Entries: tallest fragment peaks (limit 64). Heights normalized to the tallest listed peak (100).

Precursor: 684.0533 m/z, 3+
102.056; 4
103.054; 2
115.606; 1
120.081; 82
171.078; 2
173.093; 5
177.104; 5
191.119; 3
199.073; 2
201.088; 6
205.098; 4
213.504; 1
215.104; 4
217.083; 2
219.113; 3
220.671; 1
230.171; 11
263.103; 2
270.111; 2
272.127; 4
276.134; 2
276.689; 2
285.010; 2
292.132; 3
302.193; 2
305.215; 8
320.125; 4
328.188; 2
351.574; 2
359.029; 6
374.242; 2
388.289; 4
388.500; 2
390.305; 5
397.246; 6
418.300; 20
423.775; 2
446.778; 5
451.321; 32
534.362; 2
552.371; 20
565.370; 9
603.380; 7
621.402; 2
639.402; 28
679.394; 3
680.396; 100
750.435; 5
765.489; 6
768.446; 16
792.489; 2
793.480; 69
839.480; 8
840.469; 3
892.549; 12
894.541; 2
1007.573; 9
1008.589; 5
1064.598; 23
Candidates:
#1 [TMTpro]-LFDLVDGFAESTK[TMTpro] (near certain)
Calculated mass: 2049.1280 Da
Precursor error: +4.9 ppm
Matched intensity: 87%
Bonds covered: 12 of 12
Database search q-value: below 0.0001
From protein: Neurofibromin (Nf1, Q04690)
Neutral mass: 2049.138 Da
Assignments:
102.056; 4 = immonium E
103.054; 2 = unknown
115.606; 1 = unknown
120.081; 82 = immonium F
171.078; 2 = unknown
173.093; 5 = int. AE-CO
177.104; 5 = int. GF-CO
191.119; 3 = int. FA-CO
199.073; 2 = int. ES-H2O
201.088; 6 = int. AE
205.098; 4 = int. GF
213.504; 1 = unknown
215.104; 4 = int. VD
217.083; 2 = int. ES
219.113; 3 = int. FA
220.671; 1 = unknown
230.171; 11 = unknown
263.103; 2 = int. FD
270.111; 2 = unknown
272.127; 4 = int. VDG
276.134; 2 = int. GFA
276.689; 2 = y2²⁺
285.010; 2 = unknown
292.132; 3 = unknown
302.193; 2 = unknown
305.215; 8 = whole tag
320.125; 4 = int. DGF
328.188; 2 = int. DLV
351.574; 2 = unknown
359.029; 6 = unknown
374.242; 2 = unknown
388.289; 4 = unknown
388.500; 2 = unknown
390.305; 5 = a1
397.246; 6 = unknown
418.300; 20 = b1
423.775; 2 = unknown
446.778; 5 = unknown
451.321; 32 = y1
534.362; 2 = y2-H2O
552.371; 20 = y2
565.370; 9 = b2
603.380; 7 = unknown
621.402; 2 = unknown
639.402; 28 = y3
679.394; 3 = unknown
680.396; 100 = b3
750.435; 5 = y4-H2O
765.489; 6 = a4
768.446; 16 = y4
792.489; 2 = unknown
793.480; 69 = b4
839.480; 8 = y5
840.469; 3 = unknown
892.549; 12 = b5
894.541; 2 = unknown
1007.573; 9 = b6
1008.589; 5 = unknown
1064.598; 23 = b7

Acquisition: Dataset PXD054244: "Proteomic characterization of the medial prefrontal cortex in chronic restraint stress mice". Sample source (organism): Mus musculus. Sample details: material: medial prefrontal cortex. Peptides were generated by digestion with trypsin. Instrument | Orbitrap Fusion Lumos.